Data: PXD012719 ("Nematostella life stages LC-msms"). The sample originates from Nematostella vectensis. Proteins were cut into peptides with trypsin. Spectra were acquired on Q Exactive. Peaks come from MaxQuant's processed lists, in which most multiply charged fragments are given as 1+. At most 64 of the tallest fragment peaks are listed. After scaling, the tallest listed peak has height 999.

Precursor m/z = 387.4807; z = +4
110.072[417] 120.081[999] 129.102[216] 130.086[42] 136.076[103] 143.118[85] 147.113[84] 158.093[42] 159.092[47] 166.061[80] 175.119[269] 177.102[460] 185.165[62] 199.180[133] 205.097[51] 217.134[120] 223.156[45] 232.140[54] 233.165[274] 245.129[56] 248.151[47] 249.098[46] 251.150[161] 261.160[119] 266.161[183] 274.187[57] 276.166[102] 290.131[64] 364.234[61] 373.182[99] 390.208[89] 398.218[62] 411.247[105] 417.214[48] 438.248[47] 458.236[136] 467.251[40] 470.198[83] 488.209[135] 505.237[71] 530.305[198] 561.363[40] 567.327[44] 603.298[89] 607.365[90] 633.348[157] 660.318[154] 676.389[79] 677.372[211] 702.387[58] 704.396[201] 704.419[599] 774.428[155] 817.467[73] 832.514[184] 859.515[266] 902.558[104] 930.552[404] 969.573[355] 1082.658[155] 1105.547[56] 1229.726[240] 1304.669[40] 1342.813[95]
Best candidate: GFIFIHKPPVHVR - secure
Elemental formula: C76H115N21O14
Error: +0.3 ppm
Explained intensity: 55%
Bonds covered: 10 of 12
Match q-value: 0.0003
Protein match: FACT complex subunit SSRP1 (NEMVEDRAFT_v1g110962, A7SAG6)
Location: 349-361
Species: Nematostella vectensis
Observed mass: 1545.894 Da
What each peak is: F immonium at 120.081 | y6 at 704.419 | a2 at 177.102 | H immonium at 110.072 | y8 at 969.573 | internal FI-CO at 233.165 | y1 at 175.119 | y10 at 1229.726 | internal PPVHV at 530.305 | y7 at 832.514 | internal HK at 266.161 | internal IH at 251.150 | y9 at 1082.658 | internal FI at 261.160 | y3 at 411.247 | y11 at 1342.813 | y5 at 607.365 | internal FIH at 398.218 | y2 at 274.187 | b2 at 205.097 | internal IH-CO at 223.156 | y1-NH3 at 158.093